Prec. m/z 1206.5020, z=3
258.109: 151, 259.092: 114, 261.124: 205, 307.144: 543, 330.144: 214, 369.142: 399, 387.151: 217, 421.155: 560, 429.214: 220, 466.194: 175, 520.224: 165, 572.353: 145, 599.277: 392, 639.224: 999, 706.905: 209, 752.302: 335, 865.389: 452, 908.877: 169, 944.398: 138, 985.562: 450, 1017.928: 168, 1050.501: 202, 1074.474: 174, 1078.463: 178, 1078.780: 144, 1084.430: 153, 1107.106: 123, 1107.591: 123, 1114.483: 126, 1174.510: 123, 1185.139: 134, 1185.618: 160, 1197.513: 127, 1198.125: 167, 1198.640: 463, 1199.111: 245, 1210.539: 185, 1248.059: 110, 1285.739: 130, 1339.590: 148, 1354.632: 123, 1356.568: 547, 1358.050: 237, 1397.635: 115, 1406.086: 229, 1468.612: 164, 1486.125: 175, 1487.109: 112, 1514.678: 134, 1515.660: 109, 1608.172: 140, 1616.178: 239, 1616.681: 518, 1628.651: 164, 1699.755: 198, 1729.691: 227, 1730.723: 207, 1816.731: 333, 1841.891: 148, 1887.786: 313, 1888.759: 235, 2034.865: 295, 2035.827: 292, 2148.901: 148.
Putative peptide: EEQPYC[+57.0215]VGC[+57.0215]FEALFASTC[+57.0215]EEC[+57.0215]GKLIGC[+57.0215]DC[+57.0215]K
Posterior probability: 99%
Modified residues: carbamidomethylation on C6, carbamidomethylation on C9, carbamidomethylation on C18, carbamidomethylation on C21, carbamidomethylation on C27 and carbamidomethylation on C29
Theoretical neutral mass: 3616.4747 Da
Mass error: +2.6 ppm
Matched intensity: 62%
Backbone bonds with an ion: 21 of 29
Neutral mass: 3616.484 Da
Residues whose order the peaks leave open: P4-Y5, G8-C9, E11-A12, G22-K23, G26-D28, C29-K30
Peak labels:
258.11,int(EQ)
259.09,b2
261.12,int(PY)
307.14,y2
369.14,b3-H2O
387.15,b3
421.16,int(PYC[+57.0215])
466.19,b4-H2O
520.22,int(PYC[+57.0215]V)
639.22,y5
752.30,y6
865.39,y7
908.88,y15(2+)
944.40,y16(2+)
1017.93,y17(2+)
1050.50,y9
1074.47,y18(2+)
1174.51,y20(2+)
1210.54,y10
1248.06,y21(2+)
1339.59,y11
1356.57,y23(2+)
1406.09,y24(2+)
1468.61,y12
1486.13,y25(2+)
1616.18,y27(2+)
1616.68,y27(2+) iso1
1628.65,y13
1729.69,y14
1730.72,b14
1816.73,y15
1887.79,y16
1888.76,b16
2034.87,y17

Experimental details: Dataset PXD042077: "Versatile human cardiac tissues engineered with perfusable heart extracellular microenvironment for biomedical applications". The origin of the sample is Sus scrofa domesticus. Conditions of this sample: material: decellularized heart extracellular matrix hydrogel. Cleaved with trypsin. Fragment spectra were generated by HCD and measured on Q Exactive HF.